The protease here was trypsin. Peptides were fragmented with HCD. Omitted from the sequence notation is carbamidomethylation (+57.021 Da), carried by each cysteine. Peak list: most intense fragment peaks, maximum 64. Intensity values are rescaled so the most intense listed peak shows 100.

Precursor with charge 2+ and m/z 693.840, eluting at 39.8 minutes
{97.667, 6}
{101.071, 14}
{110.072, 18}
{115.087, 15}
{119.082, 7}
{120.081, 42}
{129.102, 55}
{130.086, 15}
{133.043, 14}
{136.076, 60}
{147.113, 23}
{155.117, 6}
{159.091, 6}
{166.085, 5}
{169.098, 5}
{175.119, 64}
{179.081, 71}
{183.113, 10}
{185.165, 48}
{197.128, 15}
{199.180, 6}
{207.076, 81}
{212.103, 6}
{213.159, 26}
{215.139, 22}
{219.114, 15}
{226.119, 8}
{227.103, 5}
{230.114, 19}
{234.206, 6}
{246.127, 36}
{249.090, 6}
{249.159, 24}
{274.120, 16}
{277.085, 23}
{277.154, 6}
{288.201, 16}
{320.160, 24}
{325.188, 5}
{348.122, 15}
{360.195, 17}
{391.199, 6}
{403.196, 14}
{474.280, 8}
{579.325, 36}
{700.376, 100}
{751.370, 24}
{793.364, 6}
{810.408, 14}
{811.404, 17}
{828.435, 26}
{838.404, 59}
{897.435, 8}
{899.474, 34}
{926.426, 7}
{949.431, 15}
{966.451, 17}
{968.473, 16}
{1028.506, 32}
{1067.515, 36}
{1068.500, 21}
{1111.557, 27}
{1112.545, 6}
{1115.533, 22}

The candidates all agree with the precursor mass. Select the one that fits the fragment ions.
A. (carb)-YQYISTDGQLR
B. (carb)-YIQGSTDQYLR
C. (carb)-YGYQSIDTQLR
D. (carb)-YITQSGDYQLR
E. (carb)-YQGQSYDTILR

Option D: (carb)-YITQSGDYQLR. Matched fragment ions of the b and y series: 3 for A, 6 for B, 3 for C, 9 for D and 3 for E.

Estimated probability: 90%
Peak annotations: 207.076 [b1]; 179.081 [a1]; 175.119 [y1]; 136.076 [imm Y]; 838.404 [y7]; 1067.515 [y9]; 579.325 [y4]; 320.160 [b2]; 751.370 [y6]; 966.451 [y8]; 288.201 [y2]; 949.431 [y8-NH3]; 403.196 [b3-H2O]; 101.071 [imm Q]